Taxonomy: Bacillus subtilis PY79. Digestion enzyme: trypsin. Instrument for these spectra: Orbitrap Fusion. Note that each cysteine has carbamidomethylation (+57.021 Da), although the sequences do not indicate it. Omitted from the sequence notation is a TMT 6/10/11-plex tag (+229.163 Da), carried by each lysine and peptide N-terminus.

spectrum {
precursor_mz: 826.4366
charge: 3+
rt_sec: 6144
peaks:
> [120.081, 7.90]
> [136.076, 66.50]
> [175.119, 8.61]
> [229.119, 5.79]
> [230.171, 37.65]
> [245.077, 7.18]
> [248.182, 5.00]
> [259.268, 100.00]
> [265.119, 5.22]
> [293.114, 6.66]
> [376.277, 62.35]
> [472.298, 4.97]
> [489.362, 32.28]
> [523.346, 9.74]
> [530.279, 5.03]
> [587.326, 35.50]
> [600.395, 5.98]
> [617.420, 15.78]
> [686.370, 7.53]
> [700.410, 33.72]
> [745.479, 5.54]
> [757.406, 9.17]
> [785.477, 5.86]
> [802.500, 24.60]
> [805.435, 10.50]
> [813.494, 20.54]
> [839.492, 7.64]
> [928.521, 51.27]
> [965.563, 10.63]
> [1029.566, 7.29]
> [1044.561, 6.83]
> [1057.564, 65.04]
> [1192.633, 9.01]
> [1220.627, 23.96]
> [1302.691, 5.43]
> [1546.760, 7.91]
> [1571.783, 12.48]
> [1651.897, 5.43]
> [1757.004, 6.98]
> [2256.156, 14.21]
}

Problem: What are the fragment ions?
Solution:
* 376.277 = y1 +K
* 489.362 = y2 +I
* 617.420 = y3 +Q
* 745.479 = y4 +Q
* 802.500 = y5 +G
* 965.563 = y6 +Y
* 472.298 = b2 +LE
* 587.326 = b3 +D
* 700.410 = b4 +I
* 813.494 = b5 +L
* 928.521 = b6 +D
* 1057.564 = b7 +E
* 1220.627 = b8 +Y
* 600.395 = y3-NH3
* 785.477 = y5-NH3
* 1029.566 = a7
* 1192.633 = a8
* 229.119 = int. DI
* 245.077 = int. ED
* 265.119 = int. EY-CO
* 293.114 = int. EY
* 136.076 = immonium Y
* 230.171 = whole tag

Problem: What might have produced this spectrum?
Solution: LEDILDEYYEYGQQIK
Confidence: confident
Next best: nothing close

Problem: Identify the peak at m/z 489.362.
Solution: m/z 489.362, ion y2, the last 2 residues (IK), charge 1+.

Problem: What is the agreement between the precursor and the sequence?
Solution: Calculation gives m/z 826.4332, hence an error of +4.1 ppm.

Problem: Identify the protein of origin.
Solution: Adenylosuccinate synthetase (purA, P29726), residues 182 to 197.